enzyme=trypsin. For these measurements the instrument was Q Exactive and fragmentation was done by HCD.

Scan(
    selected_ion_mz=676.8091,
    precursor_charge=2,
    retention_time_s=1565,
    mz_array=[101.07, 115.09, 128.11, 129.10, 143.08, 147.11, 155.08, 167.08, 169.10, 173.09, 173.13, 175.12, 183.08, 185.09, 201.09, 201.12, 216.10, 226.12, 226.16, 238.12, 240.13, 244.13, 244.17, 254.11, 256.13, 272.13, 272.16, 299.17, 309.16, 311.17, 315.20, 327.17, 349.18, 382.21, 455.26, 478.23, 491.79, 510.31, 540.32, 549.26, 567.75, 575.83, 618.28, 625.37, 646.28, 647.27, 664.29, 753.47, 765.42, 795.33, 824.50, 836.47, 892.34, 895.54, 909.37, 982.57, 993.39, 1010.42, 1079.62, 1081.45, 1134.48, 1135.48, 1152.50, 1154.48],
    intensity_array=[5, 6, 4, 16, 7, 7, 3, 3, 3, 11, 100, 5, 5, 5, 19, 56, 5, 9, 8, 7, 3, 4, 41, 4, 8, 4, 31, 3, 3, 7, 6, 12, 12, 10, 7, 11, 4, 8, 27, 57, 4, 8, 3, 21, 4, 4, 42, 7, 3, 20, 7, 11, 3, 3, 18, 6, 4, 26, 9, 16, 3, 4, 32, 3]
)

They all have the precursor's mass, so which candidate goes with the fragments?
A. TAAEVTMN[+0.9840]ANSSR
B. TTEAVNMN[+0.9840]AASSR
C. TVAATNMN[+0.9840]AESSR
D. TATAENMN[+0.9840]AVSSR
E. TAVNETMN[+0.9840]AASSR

It is C, TVAATNMN[+0.9840]AESSR.

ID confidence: confident
Peak assignments: 173.13 a2, 549.26 y5, 201.12 b2, 664.29 y6, 244.17 a3, 1152.50 y11, 272.16 b3, 1010.42 y9, 795.33 y7, 201.09 AE internal, 909.37 y8, 1081.45 y10, 349.18 y3, 478.23 y4, 173.09 AT internal, 226.12 AAT-H2O internal, 143.08 AA internal, 115.09 AA-CO internal, 175.12 y1, 216.10 TN internal, 183.08 AE-H2O internal, 244.13 AAT internal, 647.27 y6-NH3, 646.28 y6-H2O, 1135.48 y11-NH3, 567.75 y11-H2O++, 993.39 y9-NH3, 1134.48 y11-H2O, 155.08 AT-H2O internal, 892.34 y8-NH3